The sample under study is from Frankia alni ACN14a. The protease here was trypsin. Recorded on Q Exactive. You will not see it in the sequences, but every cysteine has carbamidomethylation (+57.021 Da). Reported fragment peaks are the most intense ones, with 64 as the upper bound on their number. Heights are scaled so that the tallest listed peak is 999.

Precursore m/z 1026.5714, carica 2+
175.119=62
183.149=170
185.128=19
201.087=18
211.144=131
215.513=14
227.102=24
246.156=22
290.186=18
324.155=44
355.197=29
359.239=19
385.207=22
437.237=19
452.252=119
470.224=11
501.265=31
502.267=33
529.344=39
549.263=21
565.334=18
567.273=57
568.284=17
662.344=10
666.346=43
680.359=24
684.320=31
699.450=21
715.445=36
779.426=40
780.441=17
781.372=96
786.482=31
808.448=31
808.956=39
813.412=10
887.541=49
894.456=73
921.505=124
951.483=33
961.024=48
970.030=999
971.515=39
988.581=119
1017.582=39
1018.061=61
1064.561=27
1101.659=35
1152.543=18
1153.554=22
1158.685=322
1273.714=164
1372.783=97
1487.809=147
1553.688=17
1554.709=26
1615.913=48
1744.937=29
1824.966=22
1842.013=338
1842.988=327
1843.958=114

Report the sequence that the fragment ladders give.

For precursor m/z 1026.5714 and charge 2+: neutral mass 2051.128 Da.

Series: y; read from: C-terminus; start: water plus a proton (19.018):
y1 175.119: +156.101 = R
y2 246.156: +71.037 = A
y3 359.239: +113.083 = L/I
y5 529.344: +170.105 = tentatively A + V, or G + L/I, order unknown
y7 715.445: +186.101 = tentatively S + V, order unknown
y8 786.482: +71.037 = A
y9 887.541: +101.059 = T
y10 988.581: +101.040 = T
y11 1101.659: +113.078 = L/I
y12 1158.685: +57.026 = G
y13 1273.714: +115.029 = D
y14 1372.783: +99.069 = V
y15 1487.809: +115.026 = D
y16 1615.913: +128.104 = K
y17 1744.937: +129.024 = E
End of the y ladder to MH+: 307.20 = a gap of unknown composition

Start at 1.007 (a proton) and follow the b series from the N-terminus:
b2 211.144: +210.137 = tentatively L/I + P, order unknown
b4 437.237: +226.093 = tentatively E + P, order unknown
b5 565.334: +128.097 = K
b6 680.359: +115.025 = D
b7 779.426: +99.067 = V
b8 894.456: +115.030 = D
b9 951.483: +57.027 = G
b10 1064.561: +113.078 = L/I

From b 211.144, y 1744.937 and the neutral mass: 97.06 = P

The steps fix [210.137 Da]PEKDVDGLTTA[186.101 Da][170.105 Da]LAR, where a mass stands for residues that they leave open. Read L as L or I.

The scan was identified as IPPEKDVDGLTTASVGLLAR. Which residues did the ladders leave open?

IP weighs 210.137, for the gap of 210.137.
SV weighs 186.100, for the gap of 186.101.
GL weighs 170.106, for the gap of 170.105.
Calculated mass 2051.126 Da; observed 2051.128 Da.

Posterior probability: 0.99
Matched peaks: y1 = 175.12 | y2 = 246.16 | y3 = 359.24 | y5 = 529.34 | y7 = 715.45 | y8 = 786.48 | y9 = 887.54 | y10 = 988.58 | y11 = 1101.66 | y12 = 1158.69 | y13 = 1273.71 | y14 = 1372.78 | y15 = 1487.81 | y16 = 1615.91 | y16++ = 808.45 | y17 = 1744.94 | y18 = 1842.01 | y18++ = 921.51 | y19++ = 970.03 | b2 = 211.14 | b4 = 437.24 | b5 = 565.33 | b6 = 680.36 | b7 = 779.43 | b8 = 894.46 | b9 = 951.48 | b10 = 1064.56 | y18-NH3 = 1824.97 | y19-H2O++ = 961.02 | b3-H2O = 290.19 | b6-H2O = 662.34 | a2 = 183.15 | prec-NH3++ = 1018.06 | int LA = 185.13 | int PE = 227.10 | int PPE = 324.16 | int PEK = 355.20 | int VDGL = 385.21 | int PPEK = 452.25 | int PEKD = 470.22 | int PPEKD = 567.27 | int PPEKDV = 666.35 | int PEKDVD = 684.32 | y16++ M+1 = 808.96